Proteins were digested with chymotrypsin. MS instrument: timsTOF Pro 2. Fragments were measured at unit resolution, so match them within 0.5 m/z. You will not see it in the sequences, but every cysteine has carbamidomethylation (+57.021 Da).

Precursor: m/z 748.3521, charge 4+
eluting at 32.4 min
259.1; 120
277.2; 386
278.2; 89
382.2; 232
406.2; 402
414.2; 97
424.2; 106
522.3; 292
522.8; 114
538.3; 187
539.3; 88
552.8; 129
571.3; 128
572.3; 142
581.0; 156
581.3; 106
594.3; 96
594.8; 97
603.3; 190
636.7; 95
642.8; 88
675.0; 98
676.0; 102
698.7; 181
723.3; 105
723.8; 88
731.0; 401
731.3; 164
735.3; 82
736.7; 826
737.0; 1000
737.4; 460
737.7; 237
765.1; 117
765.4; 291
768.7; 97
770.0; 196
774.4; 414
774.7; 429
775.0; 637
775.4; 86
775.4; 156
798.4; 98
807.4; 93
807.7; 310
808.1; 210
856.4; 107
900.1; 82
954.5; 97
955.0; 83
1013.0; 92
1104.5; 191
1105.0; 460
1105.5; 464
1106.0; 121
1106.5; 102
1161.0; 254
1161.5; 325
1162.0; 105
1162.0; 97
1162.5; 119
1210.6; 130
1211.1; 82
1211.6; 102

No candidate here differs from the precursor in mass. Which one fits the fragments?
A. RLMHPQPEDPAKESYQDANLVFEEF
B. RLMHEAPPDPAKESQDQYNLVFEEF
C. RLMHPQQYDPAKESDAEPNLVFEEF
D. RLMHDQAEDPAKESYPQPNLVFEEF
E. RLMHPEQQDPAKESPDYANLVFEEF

A, that is, RLMHPQPEDPAKESYQDANLVFEEF. Match counts for b and y ions: 20 for A, 15 for B, 12 for C, 12 for D and 13 for E.

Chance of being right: 99%
Matched peaks:
- 424.2: y(3)
- 571.3: y(4)
- 538.3: b(4)
- 382.2: b(6)++
- 552.8: b(9)++
- 954.5: b(16)++
- 1105.0: b(19)++
- 737.0: b(19)+++
- 1161.5: b(20)++
- 774.7: b(20)+++
- 1210.6: b(21)++
- 807.7: b(21)+++
- 765.4: b(13)++ or y(6)-H2O
- 539.3: b(4) M+1